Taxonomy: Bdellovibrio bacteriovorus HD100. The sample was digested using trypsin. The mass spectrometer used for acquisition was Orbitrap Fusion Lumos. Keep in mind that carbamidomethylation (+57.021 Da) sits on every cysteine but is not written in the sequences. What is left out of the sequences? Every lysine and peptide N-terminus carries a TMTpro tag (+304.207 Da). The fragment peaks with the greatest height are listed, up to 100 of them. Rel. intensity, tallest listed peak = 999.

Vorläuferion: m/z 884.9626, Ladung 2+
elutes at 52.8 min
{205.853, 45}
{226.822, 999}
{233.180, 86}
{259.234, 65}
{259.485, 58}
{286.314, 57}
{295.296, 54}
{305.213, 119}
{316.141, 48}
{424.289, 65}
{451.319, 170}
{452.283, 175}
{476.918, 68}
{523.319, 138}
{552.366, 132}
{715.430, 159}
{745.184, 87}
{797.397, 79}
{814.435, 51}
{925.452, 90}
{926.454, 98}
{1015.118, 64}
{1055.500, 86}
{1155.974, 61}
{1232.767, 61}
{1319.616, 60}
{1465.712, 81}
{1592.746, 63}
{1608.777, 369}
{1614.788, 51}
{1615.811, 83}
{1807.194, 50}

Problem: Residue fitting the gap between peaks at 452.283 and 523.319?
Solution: Here the gap is 71.036, a match for alanine (A) with its residue mass of 71.037.

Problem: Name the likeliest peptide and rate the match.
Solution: FACNQEYTK
Reliability: very strong, 99%

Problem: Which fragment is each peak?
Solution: b1 (452.283), y1 (451.319), y3 (715.430), b2 (523.319), y2 (552.366), intact tag (305.213), b5+i (926.454), b5 (925.452), b4 (797.397), a1 (424.289)

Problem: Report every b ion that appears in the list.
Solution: b1, b2, b4 and b5.

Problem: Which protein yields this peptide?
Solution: Uncharacterized protein (Bd0161, Q6MRC7), residues 266 to 274.

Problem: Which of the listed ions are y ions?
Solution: y1, y2 and y3.

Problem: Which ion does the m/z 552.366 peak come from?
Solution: Peak at m/z 552.366, assigned y2: the last 2 residues (TK), charge 1+.